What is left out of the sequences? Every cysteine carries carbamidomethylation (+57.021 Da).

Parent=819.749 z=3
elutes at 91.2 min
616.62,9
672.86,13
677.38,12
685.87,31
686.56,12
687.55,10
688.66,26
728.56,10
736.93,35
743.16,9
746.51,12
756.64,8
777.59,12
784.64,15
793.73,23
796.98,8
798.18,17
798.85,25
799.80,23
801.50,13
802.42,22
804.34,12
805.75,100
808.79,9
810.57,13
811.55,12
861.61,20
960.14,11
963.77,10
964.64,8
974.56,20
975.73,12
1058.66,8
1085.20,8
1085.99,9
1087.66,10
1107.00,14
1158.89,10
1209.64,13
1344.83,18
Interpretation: [Carbamyl]-RQNKDLMELQALIDSHFEAR (25%); else RQNK[Carbamyl]DLMELQALIDSHFEAR (15%)
Ions assigned (first sequence):
b11²⁺	685.87
y6-H2O	728.56
y6	746.51
y7	861.61
y8	974.56
y8 isotope	975.73
b8	1058.66
y9	1087.66
b18²⁺	1107.00
y10	1158.89

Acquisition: The sample analysed here came from Mus musculus. Conditions of this sample: strain: C57BL/6J; material: soleus muscle; treatment: hindlimb unloading. The protease used was trypsin. These spectra were measured on LTQ Orbitrap Elite. Fragments were measured at unit resolution, so match them within 0.5 m/z.